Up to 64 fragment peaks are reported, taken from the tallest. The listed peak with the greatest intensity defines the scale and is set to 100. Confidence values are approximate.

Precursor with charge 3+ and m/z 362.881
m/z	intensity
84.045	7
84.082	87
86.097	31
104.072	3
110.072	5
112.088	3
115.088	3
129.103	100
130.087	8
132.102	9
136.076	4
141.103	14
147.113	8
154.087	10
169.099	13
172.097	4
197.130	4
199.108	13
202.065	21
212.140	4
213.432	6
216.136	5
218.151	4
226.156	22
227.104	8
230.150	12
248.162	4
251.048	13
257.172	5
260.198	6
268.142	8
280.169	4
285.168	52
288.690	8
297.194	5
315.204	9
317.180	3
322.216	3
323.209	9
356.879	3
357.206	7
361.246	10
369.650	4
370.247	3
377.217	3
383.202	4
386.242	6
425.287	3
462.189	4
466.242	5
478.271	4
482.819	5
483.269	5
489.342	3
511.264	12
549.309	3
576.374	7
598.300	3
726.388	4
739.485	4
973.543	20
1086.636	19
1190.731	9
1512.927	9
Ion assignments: y(1) = 132.102, y(2) = 260.198, y(3) = 361.246, y(4) = 489.342, y(5) = 576.374, y(5)²⁺ = 288.690, b(2) = 285.168, b(4) = 511.264, b(5) = 598.300, b(6) = 726.388, b(8)²⁺ = 478.271, b(2)-NH3 = 268.142, a(2) = 257.172, a(4) = 483.269, parent-H2O³⁺ = 356.879, parent-NH3³⁺ = 357.206, parent = 1086.636, Imm-E-H2O = 84.045, Imm-K-NH3 = 84.082, Imm-L/I = 86.097, Imm-R-NH3 = 112.088
Best match: RQPESKTKL [0.99]
Mods: none
Calculated mass: 1085.6193 Da
Explained intensity: 42%
Bond coverage: 6 of 8
Protein: High affinity cationic amino acid transporter 1 (SLC7A1, P30825)
Location: 548-556
Taxon: Homo sapiens

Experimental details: Sampled organism(s): Homo sapiens. Enzyme: none (no digestion step). Data were collected on orbitrap.